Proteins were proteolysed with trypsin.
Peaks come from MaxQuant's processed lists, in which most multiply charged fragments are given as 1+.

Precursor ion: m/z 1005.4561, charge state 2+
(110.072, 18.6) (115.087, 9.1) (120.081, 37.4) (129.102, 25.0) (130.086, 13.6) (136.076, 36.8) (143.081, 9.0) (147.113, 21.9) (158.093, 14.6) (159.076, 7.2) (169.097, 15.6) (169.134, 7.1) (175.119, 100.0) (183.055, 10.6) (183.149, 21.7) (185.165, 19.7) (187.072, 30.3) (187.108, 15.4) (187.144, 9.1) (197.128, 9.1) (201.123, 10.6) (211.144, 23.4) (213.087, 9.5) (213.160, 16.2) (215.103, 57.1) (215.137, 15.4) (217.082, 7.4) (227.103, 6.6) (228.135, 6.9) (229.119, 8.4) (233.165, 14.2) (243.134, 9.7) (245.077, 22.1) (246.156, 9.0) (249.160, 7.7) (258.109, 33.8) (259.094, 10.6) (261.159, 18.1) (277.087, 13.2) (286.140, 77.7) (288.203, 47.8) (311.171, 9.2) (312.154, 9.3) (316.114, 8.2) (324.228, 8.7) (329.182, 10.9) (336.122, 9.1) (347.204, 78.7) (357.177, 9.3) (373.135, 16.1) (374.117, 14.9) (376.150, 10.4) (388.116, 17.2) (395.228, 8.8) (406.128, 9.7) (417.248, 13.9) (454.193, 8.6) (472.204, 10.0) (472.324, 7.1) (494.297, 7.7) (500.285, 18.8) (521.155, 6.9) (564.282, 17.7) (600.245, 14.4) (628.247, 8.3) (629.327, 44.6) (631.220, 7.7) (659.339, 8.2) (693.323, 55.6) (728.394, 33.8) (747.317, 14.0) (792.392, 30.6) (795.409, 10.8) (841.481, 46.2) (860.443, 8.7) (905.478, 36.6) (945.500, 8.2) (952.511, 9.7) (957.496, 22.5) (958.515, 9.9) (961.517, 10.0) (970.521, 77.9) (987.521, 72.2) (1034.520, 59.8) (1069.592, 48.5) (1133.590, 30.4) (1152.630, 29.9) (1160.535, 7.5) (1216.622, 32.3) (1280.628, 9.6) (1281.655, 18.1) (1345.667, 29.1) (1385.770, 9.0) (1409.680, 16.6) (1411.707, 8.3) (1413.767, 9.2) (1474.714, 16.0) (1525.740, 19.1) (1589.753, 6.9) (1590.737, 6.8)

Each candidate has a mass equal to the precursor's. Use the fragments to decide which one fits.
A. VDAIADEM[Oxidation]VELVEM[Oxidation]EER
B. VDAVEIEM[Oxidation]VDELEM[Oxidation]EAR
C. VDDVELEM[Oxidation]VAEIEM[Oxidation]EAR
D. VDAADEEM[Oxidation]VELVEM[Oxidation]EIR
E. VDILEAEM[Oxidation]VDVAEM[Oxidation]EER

Option: D; peptide: VDAADEEM[Oxidation]VELVEM[Oxidation]EIR. A count of matched b and y ions gives 3 for A, 4 for B, 3 for C, 14 for D and 2 for E.

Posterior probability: 99%
Labelled peaks: y1-NH3 at 158.093, y1 at 175.119, a2 at 187.108, b2 at 215.103, DAA internal at 258.109, b3 at 286.140, y2 at 288.203, ADE internal at 316.114, a4 at 329.182, b4 at 357.177, DAAD internal at 373.135, DEE internal at 374.117, EEM[Oxidation]-H2O internal at 388.116, EEM[Oxidation] internal at 406.128, y3 at 417.248, b5-H2O at 454.193, b5 at 472.204, y4-CH4SO at 500.285, DEEM[Oxidation] internal at 521.155, y4 at 564.282, y5-CH4SO at 629.327, y5 at 693.323, y6-CH4SO at 728.394, y6 at 792.392, y7-CH4SO at 841.481, y7 at 905.478, y8-CH4SO at 970.521, y8 at 1034.520, y9-CH4SO at 1069.592, y9 at 1133.590, y10-CH4SO at 1216.622, y10 at 1280.628, y11-CH4SO at 1345.667, y12-CH4SO at 1474.714